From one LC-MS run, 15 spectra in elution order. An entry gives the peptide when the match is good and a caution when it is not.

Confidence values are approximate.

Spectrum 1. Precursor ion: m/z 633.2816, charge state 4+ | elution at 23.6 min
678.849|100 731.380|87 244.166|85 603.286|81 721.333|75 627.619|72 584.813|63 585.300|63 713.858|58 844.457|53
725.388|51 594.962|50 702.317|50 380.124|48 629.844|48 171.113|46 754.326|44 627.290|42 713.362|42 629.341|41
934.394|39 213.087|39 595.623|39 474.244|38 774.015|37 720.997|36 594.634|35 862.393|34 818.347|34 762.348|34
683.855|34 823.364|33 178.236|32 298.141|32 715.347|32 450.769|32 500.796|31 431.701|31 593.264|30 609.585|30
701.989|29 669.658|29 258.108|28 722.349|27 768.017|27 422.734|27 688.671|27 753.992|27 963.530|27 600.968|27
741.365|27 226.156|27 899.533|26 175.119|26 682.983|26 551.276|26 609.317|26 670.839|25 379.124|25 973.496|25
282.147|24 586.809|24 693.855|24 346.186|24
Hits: {"LGTGGGGS[Phospho]PDKS[Phospho]PSAQELKEQGNR": "85%", "LGT[Phospho]GGGGSPDKS[Phospho]PSAQELKEQGNR": "5%"}
The site of the modification is ambiguous.
Labelled peaks under the best match: y12²⁺ (678.85) | y6 (731.38) | a3 (244.17) | y5 (603.29) | y7 (844.46) | b2 (171.11) | y6-H2O (713.36) | y4 (474.24) | y13²⁺ (762.35) | y7²⁺ (422.73) | y1 (175.12) | y8 (973.50) | y10²⁺ (586.81) | y3 (346.19)

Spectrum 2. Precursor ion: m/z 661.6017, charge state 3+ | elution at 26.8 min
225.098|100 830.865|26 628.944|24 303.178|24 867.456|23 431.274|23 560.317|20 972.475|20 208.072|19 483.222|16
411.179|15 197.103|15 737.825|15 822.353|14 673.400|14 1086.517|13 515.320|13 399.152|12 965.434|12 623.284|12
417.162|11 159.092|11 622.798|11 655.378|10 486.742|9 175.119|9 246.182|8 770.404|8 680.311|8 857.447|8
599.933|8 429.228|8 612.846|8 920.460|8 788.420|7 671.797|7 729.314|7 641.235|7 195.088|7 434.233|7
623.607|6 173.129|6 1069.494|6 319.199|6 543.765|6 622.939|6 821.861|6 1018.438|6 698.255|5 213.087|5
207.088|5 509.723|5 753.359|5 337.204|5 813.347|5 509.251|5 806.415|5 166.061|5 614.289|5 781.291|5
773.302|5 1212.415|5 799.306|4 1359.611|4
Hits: {"SHWDDGTNDS[Phospho]DLEKGAR": "99%"}
Labelled peaks: b2 (225.10) | y15-H3PO4²⁺ (830.87) | precursor-H3PO4³⁺ (628.94) | y3 (303.18) | y4 (431.27) | y5 (560.32) | y9-H3PO4 (972.48) | b3 (411.18) | a2 (197.10) | y14-H3PO4²⁺ (737.83) | y6 (673.40) | y10-H3PO4 (1086.52) | Imm-W (159.09) | y12-H3PO4²⁺ (622.80) | y9-H3PO4²⁺ (486.74) | y1 (175.12) | y13-H3PO4²⁺ (680.31) | y8-H3PO4 (857.45) | y8-H3PO4²⁺ (429.23) | b5 (641.24) | y10-H3PO4²⁺ (543.77) | b6 (698.26) | b2-H2O (207.09) | y6²⁺ (337.20) | b7-H2O (781.29) | b11-H3PO4 (1212.42) | b7 (799.31) | y13-H3PO4 (1359.61)

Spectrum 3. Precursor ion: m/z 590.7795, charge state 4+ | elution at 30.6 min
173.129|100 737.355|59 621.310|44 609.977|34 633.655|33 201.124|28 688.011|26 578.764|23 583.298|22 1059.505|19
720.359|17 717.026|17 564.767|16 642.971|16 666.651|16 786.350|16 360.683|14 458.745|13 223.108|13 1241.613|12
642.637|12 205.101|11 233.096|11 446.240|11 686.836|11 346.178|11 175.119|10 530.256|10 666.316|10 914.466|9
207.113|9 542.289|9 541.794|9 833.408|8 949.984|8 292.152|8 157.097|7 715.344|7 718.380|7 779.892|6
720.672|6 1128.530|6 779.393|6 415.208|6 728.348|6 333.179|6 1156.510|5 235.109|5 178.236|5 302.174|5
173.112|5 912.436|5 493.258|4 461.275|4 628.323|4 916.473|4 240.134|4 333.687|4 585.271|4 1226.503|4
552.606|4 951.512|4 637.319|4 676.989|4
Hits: {"LSYAGGRPPSYAGS[Phospho]PVHHAAER": "85%", "another sequence or form": "15%"}
Labelled peaks: a2 (173.13) | b2 (201.12) | y5 (583.30) | y6 (720.36) | y18³⁺+i (642.97) | y19³⁺+i (666.65) | y6²⁺ (360.68) | y8²⁺ (458.75) | y18³⁺ (642.64) | y4 (446.24) | b3-H2O (346.18) | y1 (175.12) | y19³⁺ (666.32) | y18-H3PO4²⁺ (914.47) | int(PVHHA) (542.29) | y19-H3PO4²⁺ (949.98) | y5²⁺ (292.15) | y15-H3PO4²⁺+i (779.89) | y20³⁺ (720.67) | y15-H3PO4²⁺ (779.39) | y9-H3PO4²⁺ (493.26) | y8 (916.47)

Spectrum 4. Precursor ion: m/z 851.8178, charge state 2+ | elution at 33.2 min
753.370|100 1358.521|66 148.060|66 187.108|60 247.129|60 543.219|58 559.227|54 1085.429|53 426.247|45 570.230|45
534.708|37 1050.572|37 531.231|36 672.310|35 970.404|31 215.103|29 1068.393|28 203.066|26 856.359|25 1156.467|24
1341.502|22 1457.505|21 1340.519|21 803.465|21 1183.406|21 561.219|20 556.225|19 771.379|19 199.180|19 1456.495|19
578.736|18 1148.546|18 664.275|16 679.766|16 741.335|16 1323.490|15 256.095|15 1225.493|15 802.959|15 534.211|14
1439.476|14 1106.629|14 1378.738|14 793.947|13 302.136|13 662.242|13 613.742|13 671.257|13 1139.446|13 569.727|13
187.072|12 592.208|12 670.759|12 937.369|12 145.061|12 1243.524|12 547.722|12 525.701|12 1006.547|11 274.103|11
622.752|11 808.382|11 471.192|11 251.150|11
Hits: {"GSNYHLS[Phospho]DNDASDVE": "99%"}
Labelled peaks: b13-H3PO4 (1358.52) | y1 (148.06) | int(DV-CO) (187.11) | y2 (247.13) | b10-H3PO4²⁺ (543.22) | b5 (559.23) | b10-H3PO4 (1085.43) | a5 (531.23) | b6 (672.31) | b9-H3PO4 (970.40) | int(DV) (215.10) | int(SD) (203.07) | b8-H3PO4 (856.36) | b11-H3PO4 (1156.47) | b13+i (1457.51) | b10 (1183.41) | b13 (1456.50) | b11-H3PO4²⁺ (578.74) | b13-H3PO4²⁺ (679.77) | b7-H3PO4 (741.34) | int(DAS-H2O) (256.10) | b13-NH3 (1439.48) | int(SDV) (302.14) | b12-H2O²⁺ (662.24) | int(DA) (187.07) | b10²⁺ (592.21) | b2 (145.06) | int(DAS) (274.10) | int(HL) (251.15)

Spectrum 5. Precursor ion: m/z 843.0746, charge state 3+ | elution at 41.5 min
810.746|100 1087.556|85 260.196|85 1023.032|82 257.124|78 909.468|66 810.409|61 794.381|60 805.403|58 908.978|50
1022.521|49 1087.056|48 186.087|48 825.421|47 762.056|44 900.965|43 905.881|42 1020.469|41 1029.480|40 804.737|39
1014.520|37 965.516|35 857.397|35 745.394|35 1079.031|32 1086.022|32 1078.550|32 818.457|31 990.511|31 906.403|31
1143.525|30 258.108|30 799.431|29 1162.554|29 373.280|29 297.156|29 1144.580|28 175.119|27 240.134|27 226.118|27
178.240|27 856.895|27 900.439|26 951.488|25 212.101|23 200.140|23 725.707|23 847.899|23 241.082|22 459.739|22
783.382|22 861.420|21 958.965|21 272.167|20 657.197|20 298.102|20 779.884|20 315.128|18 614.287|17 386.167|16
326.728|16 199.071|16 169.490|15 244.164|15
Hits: {"AGQENISVSKRDT[Phospho]AGDASESALLK": "45%", "AGQENIS[Phospho]VSKRDTAGDASESALLK": "20%", "AGQENISVS[Phospho]KRDTAGDASESALLK": "20%"}
The site of the modification is ambiguous.
Labelled peaks under the best match: precursor-H3PO4³⁺+i (810.75) | y21-H3PO4²⁺+i (1087.56) | y2 (260.20) | b3 (257.12) | precursor-H3PO4³⁺ (810.41) | y18-H3PO4²⁺ (908.98) | y21-H3PO4²⁺ (1087.06) | b10 (1014.52) | y19-H3PO4²⁺ (965.52) | y8 (818.46) | y10 (990.51) | y3 (373.28) | y12-H3PO4 (1144.58) | int(GQE) (315.13) | b4 (386.17)

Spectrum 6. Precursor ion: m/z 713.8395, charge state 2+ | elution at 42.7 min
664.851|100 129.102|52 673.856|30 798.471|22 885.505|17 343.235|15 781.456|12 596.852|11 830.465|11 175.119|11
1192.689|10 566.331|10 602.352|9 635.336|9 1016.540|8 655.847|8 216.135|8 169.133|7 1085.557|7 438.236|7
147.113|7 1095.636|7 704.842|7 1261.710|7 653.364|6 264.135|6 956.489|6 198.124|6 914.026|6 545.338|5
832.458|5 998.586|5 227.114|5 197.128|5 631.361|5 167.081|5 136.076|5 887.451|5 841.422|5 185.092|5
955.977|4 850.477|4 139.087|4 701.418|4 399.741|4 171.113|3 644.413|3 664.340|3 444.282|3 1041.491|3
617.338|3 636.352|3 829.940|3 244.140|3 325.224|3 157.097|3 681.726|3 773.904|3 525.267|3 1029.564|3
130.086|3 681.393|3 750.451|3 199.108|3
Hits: {"SRS[Phospho]GEGEVSGLLR": "98%"}
Labelled peaks: precursor-H3PO4²⁺ (664.85) | y8 (830.47) | y1 (175.12) | y10 (1016.54) | y11-H3PO4 (1085.56) | precursor-H2O²⁺ (704.84) | y5 (545.34) | b2-NH3 (227.11) | y6 (644.41) | b11-H3PO4 (1041.49) | b2 (244.14)

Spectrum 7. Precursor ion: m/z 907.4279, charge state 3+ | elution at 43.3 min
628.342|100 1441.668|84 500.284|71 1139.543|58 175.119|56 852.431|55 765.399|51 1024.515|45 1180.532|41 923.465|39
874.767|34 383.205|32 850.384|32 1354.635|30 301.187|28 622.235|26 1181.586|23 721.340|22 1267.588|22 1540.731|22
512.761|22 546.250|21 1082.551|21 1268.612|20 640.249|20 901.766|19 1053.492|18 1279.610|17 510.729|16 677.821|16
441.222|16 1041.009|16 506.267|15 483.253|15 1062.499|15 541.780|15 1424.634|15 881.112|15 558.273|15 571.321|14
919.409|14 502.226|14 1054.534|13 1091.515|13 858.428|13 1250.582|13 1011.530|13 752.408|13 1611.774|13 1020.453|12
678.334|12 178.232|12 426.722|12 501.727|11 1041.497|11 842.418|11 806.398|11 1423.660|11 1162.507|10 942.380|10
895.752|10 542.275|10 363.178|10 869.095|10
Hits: {"SRS[Phospho]QTPLSTAAVSSQDTASHGAPLDR": "90%", "S[Phospho]RSQTPLSTAAVSSQDTASHGAPLDR": "5%"}
The site of the modification is ambiguous.
Labelled peaks under the best match: y6 (628.34) | y14 (1441.67) | y4 (500.28) | y11 (1139.54) | y1 (175.12) | y8 (852.43) | y7 (765.40) | y10 (1024.52) | b11 (1180.53) | y9 (923.47) | precursor-H3PO4³⁺ (874.77) | y7²⁺ (383.21) | b7 (850.38) | y13 (1354.64) | b5-H2O (622.24) | y14²⁺ (721.34) | y12 (1267.59) | y15 (1540.73) | y10²⁺ (512.76) | b10-H2O²⁺ (546.25) | b11-H3PO4 (1082.55) | b5 (640.25) | b12 (1279.61) | b9-H2O²⁺ (510.73) | y13²⁺ (677.82) | b4-H3PO4 (441.22) | y21²⁺ (1041.01) | b10-H3PO4²⁺ (506.27) | y4-NH3 (483.25) | b11-H3PO4²⁺ (541.78) | y14-NH3 (1424.63) | y5 (571.32) | b8-H2O (919.41) | y12-NH3 (1250.58) | b10-H3PO4 (1011.53) | b7-H3PO4 (752.41) | y16 (1611.77) | b9-H2O (1020.45) | y8²⁺ (426.72) | y16²⁺ (806.40) | y14-H2O (1423.66) | b5-H3PO4 (542.28) | int(HGAP) (363.18)

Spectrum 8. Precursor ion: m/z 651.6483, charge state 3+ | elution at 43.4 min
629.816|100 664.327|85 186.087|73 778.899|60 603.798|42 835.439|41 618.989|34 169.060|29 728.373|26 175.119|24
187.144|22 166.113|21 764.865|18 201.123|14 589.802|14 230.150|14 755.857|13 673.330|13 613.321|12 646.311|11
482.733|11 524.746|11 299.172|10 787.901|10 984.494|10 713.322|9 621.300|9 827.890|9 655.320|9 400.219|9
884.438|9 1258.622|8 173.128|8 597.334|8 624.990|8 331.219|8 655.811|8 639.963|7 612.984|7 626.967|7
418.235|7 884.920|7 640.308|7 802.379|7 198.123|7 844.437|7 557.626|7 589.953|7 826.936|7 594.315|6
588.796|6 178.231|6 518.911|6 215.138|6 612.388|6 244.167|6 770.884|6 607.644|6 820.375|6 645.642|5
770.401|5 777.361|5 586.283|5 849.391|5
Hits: {"GQLTKS[Phospho]PLAQMEEERR": "99%"}
Labelled peaks: y10²⁺ (629.82) | y11-H3PO4²⁺ (664.33) | b2 (186.09) | y13-H3PO4²⁺ (778.90) | y14-H3PO4²⁺ (835.44) | precursor-H3PO4³⁺ (618.99) | b2-NH3 (169.06) | y12-H3PO4²⁺ (728.37) | y1 (175.12) | int(LT-CO) (187.14) | y2²⁺ (166.11) | int(TK) (230.15) | y8²⁺ (524.75) | b3 (299.17) | y11²⁺ (713.32) | y10-NH3²⁺ (621.30) | y13²⁺ (827.89) | b4 (400.22) | y14²⁺ (884.44) | y10 (1258.62) | b6-H3PO4 (597.33) | y2 (331.22) | y14³⁺ (589.95) | int(LT) (215.14) | precursor-H2O³⁺ (645.64) | y12²⁺ (777.36) | y6 (849.39)

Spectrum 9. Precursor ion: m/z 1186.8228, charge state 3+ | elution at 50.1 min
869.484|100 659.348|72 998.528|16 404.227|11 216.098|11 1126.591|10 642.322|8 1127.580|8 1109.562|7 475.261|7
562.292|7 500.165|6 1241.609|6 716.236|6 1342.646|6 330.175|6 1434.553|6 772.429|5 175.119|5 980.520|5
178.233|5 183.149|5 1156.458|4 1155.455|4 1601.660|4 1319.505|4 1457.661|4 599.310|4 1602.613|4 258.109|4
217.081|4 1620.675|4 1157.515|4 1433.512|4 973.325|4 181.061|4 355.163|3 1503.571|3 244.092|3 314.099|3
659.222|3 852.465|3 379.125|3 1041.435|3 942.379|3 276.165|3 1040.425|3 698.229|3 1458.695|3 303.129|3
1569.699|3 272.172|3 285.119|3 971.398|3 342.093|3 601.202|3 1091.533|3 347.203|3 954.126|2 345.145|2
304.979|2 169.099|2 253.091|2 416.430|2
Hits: {"SQSELDDQHDYDSVAS[Phospho]DEDTDQEPLPSAGATR": "55%", "SQSELDDQHDYDS[Phospho]VASDEDTDQEPLPSAGATR": "35%", "SQSELDDQHDY[Phospho]DSVASDEDTDQEPLPSAGATR": "5%"}
The site of the modification is ambiguous.
Labelled peaks under the best match: y9 (869.48) | y7 (659.35) | y10 (998.53) | y4 (404.23) | b2 (216.10) | y11 (1126.59) | y7-NH3 (642.32) | y11-NH3 (1109.56) | y5 (475.26) | y6 (562.29) | y12 (1241.61) | y13 (1342.65) | y7²⁺ (330.18) | y8 (772.43) | y1 (175.12) | y10-H2O (980.52) | b10+i (1156.46) | b10 (1155.46) | y14 (1457.66) | b14-NH3 (1602.61) | int(QE) (258.11) | int(SE) (217.08) | int(QEP) (355.16) | b13-NH3 (1503.57) | int(DQ) (244.09) | y9-NH3 (852.47) | b9+i (1041.44) | y2 (276.17) | b9 (1040.43) | b3 (303.13) | y15-NH3 (1569.70) | b3-H2O (285.12) | y3 (347.20) | int(HD) (253.09)

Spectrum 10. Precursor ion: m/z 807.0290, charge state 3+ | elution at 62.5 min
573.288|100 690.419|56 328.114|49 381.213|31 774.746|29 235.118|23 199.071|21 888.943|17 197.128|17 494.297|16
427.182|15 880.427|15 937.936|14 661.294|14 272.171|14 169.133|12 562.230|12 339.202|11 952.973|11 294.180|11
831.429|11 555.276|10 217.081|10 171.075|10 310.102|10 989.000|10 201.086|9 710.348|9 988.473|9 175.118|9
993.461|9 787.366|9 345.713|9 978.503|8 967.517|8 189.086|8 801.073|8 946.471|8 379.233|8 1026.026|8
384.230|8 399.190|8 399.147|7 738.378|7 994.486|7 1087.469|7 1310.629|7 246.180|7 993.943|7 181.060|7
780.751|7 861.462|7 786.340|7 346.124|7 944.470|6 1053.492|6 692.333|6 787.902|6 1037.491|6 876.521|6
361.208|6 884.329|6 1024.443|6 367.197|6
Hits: {"ESEAQDSVS[Phospho]RGSDDSVPVISFK": "50%", "ESEAQDSVSRGS[Phospho]DDSVPVISFK": "45%"}
The site of the modification is ambiguous.
Labelled peaks under the best match: y6 (690.42) | b3-H2O (328.11) | y3 (381.21) | b2-H2O (199.07) | y17-H3PO4²⁺ (888.94) | int(VP) (197.13) | y4 (494.30) | y16²⁺ (880.43) | y17²⁺ (937.94) | int(VP-CO) (169.13) | y18-H3PO4²⁺ (952.97) | y2 (294.18) | y16-H3PO4²⁺ (831.43) | b2 (217.08) | int(EA) (201.09) | y14²⁺ (787.37) | y6²⁺ (345.71) | a2 (189.09) | int(DSVP) (399.19) | b4-H2O (399.15) | y14-H3PO4²⁺ (738.38) | b3 (346.12) | y15-H3PO4²⁺ (787.90) | y8 (876.52)

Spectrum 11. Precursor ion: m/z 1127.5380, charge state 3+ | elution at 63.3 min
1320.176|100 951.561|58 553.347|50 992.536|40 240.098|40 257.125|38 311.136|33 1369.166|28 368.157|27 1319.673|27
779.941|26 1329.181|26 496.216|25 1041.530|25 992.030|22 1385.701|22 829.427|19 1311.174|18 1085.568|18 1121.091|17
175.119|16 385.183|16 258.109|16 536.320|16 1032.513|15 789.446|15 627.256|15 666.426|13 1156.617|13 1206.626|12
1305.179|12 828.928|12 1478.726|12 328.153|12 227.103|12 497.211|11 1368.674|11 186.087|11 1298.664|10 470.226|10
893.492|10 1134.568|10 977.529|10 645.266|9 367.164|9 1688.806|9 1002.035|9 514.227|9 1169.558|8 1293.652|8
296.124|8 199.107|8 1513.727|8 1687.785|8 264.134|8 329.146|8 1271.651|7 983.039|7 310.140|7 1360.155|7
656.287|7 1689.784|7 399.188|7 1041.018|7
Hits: {"EQAGQMPETAAGEPTPEPPRTSS[Phospho]PTSLPPLAR": "70%", "EQAGQMPETAAGEPTPEPPRTS[Phospho]SPTSLPPLAR": "15%", "EQAGQMPETAAGEPTPEPPRT[Phospho]SSPTSLPPLAR": "5%"}
The site of the modification is ambiguous.
Labelled peaks under the best match: y9 (951.56) | y5 (553.35) | y19-H3PO4²⁺+i (992.54) | b2-H2O (240.10) | int(QAG) (257.13) | b3-H2O (311.14) | y26²⁺+i (1369.17) | b4-H2O (368.16) | y26-H3PO4²⁺ (1319.67) | y15-H3PO4²⁺ (779.94) | b5-H2O (496.22) | y19-H3PO4²⁺ (992.03) | y15²⁺+i (829.43) | y1 (175.12) | int(QAGQ) (385.18) | b2 (258.11) | y5-NH3 (536.32) | y19-NH3²⁺ (1032.51) | b6-H2O (627.26) | y6 (666.43) | y24-H3PO4²⁺ (1206.63) | y15²⁺ (828.93) | int(PET) (328.15) | int(PE) (227.10) | y26²⁺ (1368.67) | int(GQ) (186.09) | int(PETAA) (470.23) | b6 (645.27) | b5 (514.23) | int(PT) (199.11) | b3 (329.15) | int(PET-H2O) (310.14) | y26-NH3²⁺ (1360.16) | int(PETA) (399.19) | y19²⁺ (1041.02)

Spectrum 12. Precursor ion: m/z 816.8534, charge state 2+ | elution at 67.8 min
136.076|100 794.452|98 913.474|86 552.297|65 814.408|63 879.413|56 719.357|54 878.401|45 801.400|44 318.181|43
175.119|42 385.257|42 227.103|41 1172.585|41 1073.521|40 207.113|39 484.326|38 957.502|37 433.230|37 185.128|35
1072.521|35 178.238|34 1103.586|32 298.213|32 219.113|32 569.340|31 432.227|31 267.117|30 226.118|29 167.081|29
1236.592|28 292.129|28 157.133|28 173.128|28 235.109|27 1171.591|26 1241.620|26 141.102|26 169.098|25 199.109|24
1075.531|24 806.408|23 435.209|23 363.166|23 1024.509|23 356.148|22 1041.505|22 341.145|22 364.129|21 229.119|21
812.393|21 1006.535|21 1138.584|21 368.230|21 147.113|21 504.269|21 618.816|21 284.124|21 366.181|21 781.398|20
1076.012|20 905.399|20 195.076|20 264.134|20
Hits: {"MYS[Phospho]VDGVSDDVPIR": "95%"}
Labelled peaks: Imm-Y (136.08) | y7 (801.40) | y1 (175.12) | y3 (385.26) | y10+i (1073.52) | y4 (484.33) | y9 (957.50) | y10 (1072.52) | a2 (267.12) | y11 (1171.59) | b3-H3PO4 (364.13) | y3-NH3 (368.23)

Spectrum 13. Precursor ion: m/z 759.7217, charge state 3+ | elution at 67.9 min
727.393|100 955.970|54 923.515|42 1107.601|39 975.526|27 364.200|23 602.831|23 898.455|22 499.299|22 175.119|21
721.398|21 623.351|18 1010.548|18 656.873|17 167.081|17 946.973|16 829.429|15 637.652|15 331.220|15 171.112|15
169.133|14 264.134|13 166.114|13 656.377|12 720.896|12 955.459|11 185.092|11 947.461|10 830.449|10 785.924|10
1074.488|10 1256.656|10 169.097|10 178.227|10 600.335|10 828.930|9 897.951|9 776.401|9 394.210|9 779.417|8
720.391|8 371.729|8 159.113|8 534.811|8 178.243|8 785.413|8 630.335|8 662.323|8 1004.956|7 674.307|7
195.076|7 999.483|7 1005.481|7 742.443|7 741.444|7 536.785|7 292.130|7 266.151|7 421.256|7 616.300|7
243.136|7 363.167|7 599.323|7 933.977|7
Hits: {"KASGPLS[Phospho]PPTGPPSPVPMGPAVR": "70%", "KAS[Phospho]GPLSPPTGPPSPVPMGPAVR": "10%", "KASGPLSPPT[Phospho]GPPSPVPMGPAVR": "5%"}
The site of the modification is ambiguous.
Labelled peaks under the best match: y7 (727.39) | y9 (923.52) | y11 (1107.60) | b11-H3PO4 (975.53) | y7²⁺ (364.20) | y12²⁺ (602.83) | y5 (499.30) | y1 (175.12) | b7-H3PO4 (623.35) | y10 (1010.55) | int(PS-H2O) (167.08) | int(AV) (171.11) | int(PS) (185.09) | b14-H3PO4 (1256.66) | int(PA) (169.10) | y6 (630.34)

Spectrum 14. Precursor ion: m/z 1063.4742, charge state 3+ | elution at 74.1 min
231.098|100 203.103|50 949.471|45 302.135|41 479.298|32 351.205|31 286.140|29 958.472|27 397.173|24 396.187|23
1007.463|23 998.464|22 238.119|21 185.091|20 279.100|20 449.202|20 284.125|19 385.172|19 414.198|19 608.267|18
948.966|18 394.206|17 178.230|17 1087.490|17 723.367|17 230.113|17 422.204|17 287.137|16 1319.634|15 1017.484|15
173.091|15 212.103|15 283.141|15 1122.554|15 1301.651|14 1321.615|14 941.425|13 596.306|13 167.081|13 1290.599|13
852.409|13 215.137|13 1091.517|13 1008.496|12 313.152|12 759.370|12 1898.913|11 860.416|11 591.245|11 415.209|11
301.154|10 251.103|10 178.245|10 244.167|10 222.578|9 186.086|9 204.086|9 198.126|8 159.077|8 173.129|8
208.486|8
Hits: {"TEATQGLDYVPSAGTIS[Phospho]PTS[Phospho]SLEEDKGFK": "25%", "TEATQGLDYVPSAGTIS[Phospho]PTSS[Phospho]LEEDKGFK": "20%", "TEATQGLDYVPSAGTIS[Phospho]PT[Phospho]SSLEEDKGFK": "10%", "another sequence or form": "45%"}
The site of the modification is ambiguous.
Labelled peaks under the best match: b2 (231.10) | a2 (203.10) | b3 (302.14) | y4 (479.30) | y3 (351.21) | int(GLD) (286.14) | int(GLDY) (449.20) | b3-H2O (284.13) | b4-H2O (385.17) | int(QGLD) (414.20) | y6 (723.37) | int(AGT) (230.11) | int(TQG) (287.14) | int(AGT-H2O) (212.10) | y7 (852.41) | int(PSAG) (313.15)

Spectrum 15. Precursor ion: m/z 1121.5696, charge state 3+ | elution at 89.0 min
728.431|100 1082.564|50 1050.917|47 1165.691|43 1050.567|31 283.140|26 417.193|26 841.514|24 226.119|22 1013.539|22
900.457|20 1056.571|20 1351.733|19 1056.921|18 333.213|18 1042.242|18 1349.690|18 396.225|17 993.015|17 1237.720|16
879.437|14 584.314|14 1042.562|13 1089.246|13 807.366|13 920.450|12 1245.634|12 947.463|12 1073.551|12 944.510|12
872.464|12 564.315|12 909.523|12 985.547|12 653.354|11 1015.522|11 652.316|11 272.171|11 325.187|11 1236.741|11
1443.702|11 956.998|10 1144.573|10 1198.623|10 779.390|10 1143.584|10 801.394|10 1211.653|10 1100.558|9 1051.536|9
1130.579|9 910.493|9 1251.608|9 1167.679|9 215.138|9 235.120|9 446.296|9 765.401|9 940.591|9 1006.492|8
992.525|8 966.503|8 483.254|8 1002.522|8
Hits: {"MERPSISVIS[Phospho]PTS[Phospho]PGALKDAPQVLPGQLSVK": "75%", "MERPSISVISPT[Phospho]S[Phospho]PGALKDAPQVLPGQLSVK": "15%", "MERPSISVIS[Phospho]PT[Phospho]SPGALKDAPQVLPGQLSVK": "5%"}
The site of the modification is ambiguous.
Labelled peaks under the best match: y7 (728.43) | b10-H3PO4 (1082.56) | y11 (1165.69) | int(PGQ) (283.14) | b3 (417.19) | y8 (841.51) | int(PGA) (226.12) | b9 (1013.54) | b8 (900.46) | y13 (1351.73) | y3 (333.21) | int(APQV) (396.23) | y19²⁺ (993.02) | a8 (872.46) | y18²⁺ (909.52) | a9 (985.55) | int(PQV) (325.19) | y12 (1236.74) | b7 (801.39) | y4-NH3²⁺ (215.14) | y4 (446.30) | y9 (940.59) | int(PGQLS) (483.25)

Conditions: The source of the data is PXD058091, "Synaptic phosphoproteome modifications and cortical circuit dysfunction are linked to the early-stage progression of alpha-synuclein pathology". The sample originates from Mus musculus. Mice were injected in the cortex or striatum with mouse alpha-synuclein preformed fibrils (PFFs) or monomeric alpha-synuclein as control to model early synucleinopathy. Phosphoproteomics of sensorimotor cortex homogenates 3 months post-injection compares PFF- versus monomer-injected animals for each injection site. Conditions of this sample: strain: C57; material: sensorimotor cortex homogenate; treatment: monomeric alpha-synuclein (control); time: 3 months post-injection; extract: phosphopeptide enrichment (PolyMAC). Enzyme used for proteolysis: trypsin. Recorded with HCD fragmentation (instrument: Orbitrap Fusion Lumos).